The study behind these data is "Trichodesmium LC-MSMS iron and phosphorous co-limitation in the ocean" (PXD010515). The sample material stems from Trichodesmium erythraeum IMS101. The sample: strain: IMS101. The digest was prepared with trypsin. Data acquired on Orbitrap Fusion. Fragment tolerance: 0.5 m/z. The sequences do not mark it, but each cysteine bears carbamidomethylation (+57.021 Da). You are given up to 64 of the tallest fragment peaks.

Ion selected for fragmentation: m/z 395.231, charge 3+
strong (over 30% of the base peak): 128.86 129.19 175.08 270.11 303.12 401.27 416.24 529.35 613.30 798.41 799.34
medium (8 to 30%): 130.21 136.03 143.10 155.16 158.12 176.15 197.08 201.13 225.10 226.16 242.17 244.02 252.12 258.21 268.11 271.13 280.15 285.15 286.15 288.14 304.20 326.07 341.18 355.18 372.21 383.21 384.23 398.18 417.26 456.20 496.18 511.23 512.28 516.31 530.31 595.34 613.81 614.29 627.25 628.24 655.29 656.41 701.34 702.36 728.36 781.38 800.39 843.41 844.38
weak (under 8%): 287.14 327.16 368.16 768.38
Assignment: SGLKPGDIIQR (prob. 99%)
Mods: none
Formula: C51H90N16O16
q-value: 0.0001
Protein match: Peptidase S1 and S6, chymotrypsin/Hap (Tery_5059, Q10UW0)
Species: Trichodesmium erythraeum
Labelled peaks: 175.08: y1, 242.17: b5++, 285.15: y2-H2O, 286.15: y2-NH3, 303.12: y2, 368.16: b4-H2O, 398.18: y3-H2O, 416.24: y3, 417.26: y3 M+1, 529.35: y4, 530.31: y4 M+1, 655.29: b7, 701.34: y6, 768.38: b8, 798.41: y7